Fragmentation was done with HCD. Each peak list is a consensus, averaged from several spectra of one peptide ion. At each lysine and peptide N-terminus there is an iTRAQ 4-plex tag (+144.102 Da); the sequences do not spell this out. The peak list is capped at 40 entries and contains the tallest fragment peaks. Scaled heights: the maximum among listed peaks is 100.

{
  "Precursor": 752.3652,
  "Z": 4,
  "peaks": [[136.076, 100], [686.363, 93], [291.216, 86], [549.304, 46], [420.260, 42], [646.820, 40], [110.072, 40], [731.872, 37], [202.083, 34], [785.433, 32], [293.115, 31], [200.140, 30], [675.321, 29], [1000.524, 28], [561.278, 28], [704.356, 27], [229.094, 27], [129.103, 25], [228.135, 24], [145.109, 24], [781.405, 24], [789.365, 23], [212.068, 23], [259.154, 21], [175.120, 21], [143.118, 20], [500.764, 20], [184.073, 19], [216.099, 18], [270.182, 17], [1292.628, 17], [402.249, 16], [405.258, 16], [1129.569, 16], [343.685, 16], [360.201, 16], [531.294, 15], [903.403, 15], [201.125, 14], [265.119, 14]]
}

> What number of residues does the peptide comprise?
Its length is 24 residues.

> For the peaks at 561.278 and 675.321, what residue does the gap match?
The two peaks differ by 114.043; this matches asparagine (N), residue mass 114.043.

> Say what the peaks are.
110.072 [H immonium], 136.076 [Y immonium], 145.109 [cleaved tag], 184.073 [int(SN-H2O)], 200.140 [int(NI-CO)], 202.083 [int(SN)], 216.099 [int(SQ)], 228.135 [int(NI)], 229.094 [int(NN)], 259.154 [b1+], 265.119 [int(YE-CO)], 270.182 [int(IVG)], 291.216 [y1+], 293.115 [int(YE)], 343.685 [y4++], 360.201 [b2+], 402.249 [y2-H2O+], 420.260 [y2+], 500.764 [y7++], 531.294 [y3-H2O+], 549.304 [y3+], 561.278 [b4+], 646.820 [y9++], 675.321 [b5+], 686.363 [y4+], 731.872 [y11++], 781.405 [y12++], 785.433 [y5+], 789.365 [b6+], 903.403 [b7+], 1000.524 [y7+], 1129.569 [y8+], 1292.628 [y9+]

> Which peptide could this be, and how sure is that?
NTSNNNNNNSNIVGIYESQVHEEK [0.99]

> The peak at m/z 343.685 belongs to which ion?
m/z 343.685 is y4++: the last 4 residues (HEEK), charge 2+.

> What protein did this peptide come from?
Falstatin (ICP, Q8I333), residues 101 to 124.